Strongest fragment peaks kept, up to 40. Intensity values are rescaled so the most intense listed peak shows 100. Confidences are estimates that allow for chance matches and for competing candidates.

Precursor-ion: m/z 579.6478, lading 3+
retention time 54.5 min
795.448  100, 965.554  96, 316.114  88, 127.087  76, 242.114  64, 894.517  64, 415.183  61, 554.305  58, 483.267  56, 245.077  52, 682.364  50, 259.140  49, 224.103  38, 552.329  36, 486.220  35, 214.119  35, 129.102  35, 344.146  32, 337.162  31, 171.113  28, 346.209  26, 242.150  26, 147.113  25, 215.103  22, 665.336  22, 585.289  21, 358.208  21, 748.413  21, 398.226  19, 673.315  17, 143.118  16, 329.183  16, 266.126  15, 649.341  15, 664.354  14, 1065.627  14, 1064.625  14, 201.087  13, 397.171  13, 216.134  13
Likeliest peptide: [+43.0058]-SKVDEAVAVLQAHQAK
ID confidence: firm
PTMs: carbamylation on the N-terminus; Chemical formula: C74H125N23O25; Error: -0.1 ppm; Explained intensity: 78%; Cleavages seen: 11 of 15; Residues whose order the peaks leave open: S1-K2, D4-A6, Q14-A15
Peak annotations:
795.448  100 (y7), 965.554  96 (y9), 316.114  88 (internal DEA), 127.087  76 (n/a), 242.114  64 (b2-NH3), 894.517  64 (y8), 415.183  61 (internal VDEA), 554.305  58 (y5), 483.267  56 (y4), 245.077  52 (internal DE), 682.364  50 (y6), 259.140  49 (b2), 224.103  38 (n/a), 552.329  36 (n/a), 486.220  35 (n/a), 214.119  35 (n/a), 129.102  35 (y1-H2O), 344.146  32 (internal VDE), 337.162  31 (b6(2+)), 171.113  28 (internal AV), 346.209  26 (y3), 242.150  26 (internal LQ), 147.113  25 (y1), 215.103  22 (internal VD), 665.336  22 (y6-NH3), 585.289  21 (n/a), 358.208  21 (b3), 748.413  21 (n/a), 398.226  19 (y7(2+)), 673.315  17 (b6), 143.118  16 (internal AV-CO), 329.183  16 (y3-NH3), 266.126  15 (internal HQ), 649.341  15 (n/a), 664.354  14 (n/a), 1065.627  14 (y10 M+1), 1064.625  14 (y10), 201.087  13 (internal EA), 397.171  13 (n/a), 216.134  13 (n/a)

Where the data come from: Sample from Homo sapiens. Sample conditions: clinical group: histologically normal; time: adult; material: CD4+ T cells; extract: basic reversed-phase peptide fractionation; method: basic reversed-phase fractionation, LTQ Orbitrap Elite; fraction: 09. Proteolysis was carried out with trypsin. The method of fragmentation was HCD.